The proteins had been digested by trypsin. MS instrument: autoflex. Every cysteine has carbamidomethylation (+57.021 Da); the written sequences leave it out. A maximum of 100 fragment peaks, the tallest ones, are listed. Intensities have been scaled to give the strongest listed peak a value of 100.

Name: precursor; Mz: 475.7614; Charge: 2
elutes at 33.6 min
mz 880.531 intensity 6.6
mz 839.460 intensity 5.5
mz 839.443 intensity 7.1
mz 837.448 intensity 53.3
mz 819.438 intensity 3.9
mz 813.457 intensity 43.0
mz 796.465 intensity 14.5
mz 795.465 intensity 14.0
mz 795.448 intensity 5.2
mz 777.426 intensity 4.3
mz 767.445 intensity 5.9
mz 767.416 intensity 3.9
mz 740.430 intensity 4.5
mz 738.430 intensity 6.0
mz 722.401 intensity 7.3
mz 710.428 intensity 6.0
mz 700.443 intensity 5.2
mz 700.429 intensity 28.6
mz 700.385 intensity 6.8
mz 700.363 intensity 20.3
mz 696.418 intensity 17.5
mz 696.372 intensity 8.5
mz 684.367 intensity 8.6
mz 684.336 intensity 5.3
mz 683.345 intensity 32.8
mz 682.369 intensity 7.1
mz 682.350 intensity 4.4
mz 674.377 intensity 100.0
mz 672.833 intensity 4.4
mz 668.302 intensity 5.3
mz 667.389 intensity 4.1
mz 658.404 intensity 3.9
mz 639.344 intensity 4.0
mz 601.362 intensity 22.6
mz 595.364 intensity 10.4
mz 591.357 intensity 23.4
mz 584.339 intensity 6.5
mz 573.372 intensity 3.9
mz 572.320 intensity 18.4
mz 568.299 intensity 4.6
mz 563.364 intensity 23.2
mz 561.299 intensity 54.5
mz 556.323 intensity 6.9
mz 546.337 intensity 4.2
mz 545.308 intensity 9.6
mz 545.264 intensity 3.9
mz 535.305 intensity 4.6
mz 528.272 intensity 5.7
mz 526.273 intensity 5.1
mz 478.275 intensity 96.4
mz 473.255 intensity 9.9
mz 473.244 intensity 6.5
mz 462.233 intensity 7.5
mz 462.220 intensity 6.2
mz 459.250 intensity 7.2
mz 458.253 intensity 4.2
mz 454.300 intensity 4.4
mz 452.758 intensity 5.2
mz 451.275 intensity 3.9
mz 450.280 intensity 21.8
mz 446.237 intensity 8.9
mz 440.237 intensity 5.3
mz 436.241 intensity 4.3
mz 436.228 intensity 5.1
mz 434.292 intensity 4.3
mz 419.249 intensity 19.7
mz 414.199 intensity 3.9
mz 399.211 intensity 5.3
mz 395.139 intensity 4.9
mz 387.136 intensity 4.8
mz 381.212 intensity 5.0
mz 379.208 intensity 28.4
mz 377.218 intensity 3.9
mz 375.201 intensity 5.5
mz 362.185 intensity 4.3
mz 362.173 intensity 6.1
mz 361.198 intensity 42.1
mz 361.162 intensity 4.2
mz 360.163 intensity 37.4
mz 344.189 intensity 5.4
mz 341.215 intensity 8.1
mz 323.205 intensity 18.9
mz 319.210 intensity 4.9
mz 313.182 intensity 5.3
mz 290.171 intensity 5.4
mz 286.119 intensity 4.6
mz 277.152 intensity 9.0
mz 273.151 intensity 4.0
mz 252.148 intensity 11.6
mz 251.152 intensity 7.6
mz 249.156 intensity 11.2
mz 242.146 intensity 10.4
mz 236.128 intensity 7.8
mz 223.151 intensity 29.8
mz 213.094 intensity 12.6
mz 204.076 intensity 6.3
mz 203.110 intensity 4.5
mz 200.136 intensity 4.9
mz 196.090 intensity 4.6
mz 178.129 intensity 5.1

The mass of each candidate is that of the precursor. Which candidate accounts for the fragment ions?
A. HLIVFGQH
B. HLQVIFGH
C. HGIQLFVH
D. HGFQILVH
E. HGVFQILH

Select B (HLQVIFGH). Count the b and y ions that match: 5 for A, 12 for B, 4 for C, 3 for D and 3 for E.

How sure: very strong, 99%
Labelled peaks: [(213.094, "y2"), (223.151, "a2"), (251.152, "b2"), (341.215, "internal LQV"), (360.163, "y3"), (361.198, "b3-18"), (362.185, "b3-17"), (379.208, "b3"), (450.280, "a4"), (454.300, "internal LQVI"), (473.255, "y4"), (478.275, "b4"), (563.364, "a5"), (572.320, "y5"), (591.357, "b5"), (683.345, "y6-17"), (700.385, "y6"), (710.428, "a6"), (738.430, "b6"), (777.426, "b7-18"), (795.448, "b7"), (813.457, "y7")]